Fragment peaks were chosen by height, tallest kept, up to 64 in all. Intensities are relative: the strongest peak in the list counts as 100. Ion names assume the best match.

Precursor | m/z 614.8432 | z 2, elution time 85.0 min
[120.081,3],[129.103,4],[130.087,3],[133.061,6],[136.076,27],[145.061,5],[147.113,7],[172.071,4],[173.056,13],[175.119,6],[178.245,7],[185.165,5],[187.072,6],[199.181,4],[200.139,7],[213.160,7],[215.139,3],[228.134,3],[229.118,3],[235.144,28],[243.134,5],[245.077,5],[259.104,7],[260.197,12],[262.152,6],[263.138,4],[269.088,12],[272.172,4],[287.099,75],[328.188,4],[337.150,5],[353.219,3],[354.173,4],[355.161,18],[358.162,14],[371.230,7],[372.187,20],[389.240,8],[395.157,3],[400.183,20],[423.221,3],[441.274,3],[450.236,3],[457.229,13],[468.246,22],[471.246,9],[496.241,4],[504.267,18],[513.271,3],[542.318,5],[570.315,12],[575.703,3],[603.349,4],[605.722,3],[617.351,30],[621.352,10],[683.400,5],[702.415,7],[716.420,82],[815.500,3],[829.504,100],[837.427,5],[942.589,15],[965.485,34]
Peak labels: y1-H2O at 129.103; y1-NH3 at 130.087; a2 at 145.061; y1 at 147.113; GN internal at 172.071; b2 at 173.056; IV-CO internal at 185.165; NI-CO internal at 200.139; IV internal at 213.160; EL-CO internal at 215.139; NI internal at 228.134; LD internal at 229.118; EL internal at 243.134; DE internal at 245.077; a3 at 259.104; y2 at 260.197; b3-H2O at 269.088; b3 at 287.099; VLD internal at 328.188; LDE internal at 358.162; y3-H2O at 371.230; a4 at 372.187; y3 at 389.240; b4 at 400.183; IVLD internal at 441.274; VLDE internal at 457.229; LDEL internal at 471.246; b5-NH3 at 496.241; y4 at 504.267; b5 at 513.271; y5 at 617.351; y6 at 716.420; y7 at 829.504; y8 at 942.589
Call: DGNIIVLDELK
Confidence: confident
Mods: none | Molecular formula: C54H93N13O19 | Calculated monoisotopic mass: 1227.6711 Da | Error: +0.6 ppm | Intensity explained: 68% | Protein: Large ribosomal subunit protein uL4 (rplD, Q2RFP8) | Precursor neutral mass: 1227.672 Da | Order not fixed by the main ion series: D1-G2

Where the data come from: Organism of origin: Moorella thermoacetica ATCC 39073. Proteomics of the Moorella thermoacetica-CdS photosynthetic biohybrid system, aiming to clarify electron transport, CO2 fixation and energy production. Experimental condition: strain: ATCC 39073. Digestion enzyme: trypsin. Acquired on Orbitrap Fusion Lumos with HCD.